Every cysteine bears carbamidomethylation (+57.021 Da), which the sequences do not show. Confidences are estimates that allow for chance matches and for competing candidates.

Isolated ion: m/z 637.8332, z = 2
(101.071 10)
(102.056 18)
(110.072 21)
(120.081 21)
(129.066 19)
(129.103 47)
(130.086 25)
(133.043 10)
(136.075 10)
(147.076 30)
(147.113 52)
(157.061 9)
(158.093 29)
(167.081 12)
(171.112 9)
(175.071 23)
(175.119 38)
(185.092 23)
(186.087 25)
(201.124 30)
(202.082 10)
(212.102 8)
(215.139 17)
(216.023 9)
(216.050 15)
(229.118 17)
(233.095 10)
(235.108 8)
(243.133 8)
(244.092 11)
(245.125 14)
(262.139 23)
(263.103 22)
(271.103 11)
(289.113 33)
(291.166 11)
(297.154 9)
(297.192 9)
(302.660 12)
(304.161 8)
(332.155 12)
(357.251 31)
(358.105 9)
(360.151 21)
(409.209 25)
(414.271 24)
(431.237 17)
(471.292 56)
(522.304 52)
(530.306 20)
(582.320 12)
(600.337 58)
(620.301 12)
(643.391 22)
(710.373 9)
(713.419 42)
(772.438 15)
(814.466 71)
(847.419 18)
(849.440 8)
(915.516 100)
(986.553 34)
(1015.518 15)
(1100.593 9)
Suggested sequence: SSNATTIEGGPLK
Est. probability: 99%
Mods: none
Chemical formula: C53H91N15O21
Monoisotopic mass: 1273.6514 Da
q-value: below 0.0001
Precursor neutral mass: 1273.652 Da
Assigned peaks: {"102.056": "E immonium", "129.103": "y1-H2O", "130.086": "y1-NH3", "147.076": "a2", "147.113": "y1", "157.061": "b2-H2O", "158.093": "internal NA-CO", "175.071": "b2", "186.087": "internal NA", "202.082": "internal SN", "212.102": "internal GGP", "215.139": "internal TI", "243.133": "internal IE", "244.092": "internal EGG", "271.103": "b3-H2O", "289.113": "b3", "332.155": "a4", "357.251": "y3", "360.151": "b4", "414.271": "y4", "471.292": "y5", "582.320": "y6-H2O", "600.337": "y6", "713.419": "y7", "814.466": "y8", "915.516": "y9", "986.553": "y10", "1100.593": "y11"}

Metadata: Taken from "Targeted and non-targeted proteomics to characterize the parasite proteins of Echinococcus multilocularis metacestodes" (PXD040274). The sample comes from Echinococcus multilocularis. Experimental condition: material: metacestode vesicle tissue; method: nanoLC C18, Q Exactive, data-dependent label-free. Digestion was done with trypsin. Method used for fragmentation: HCD.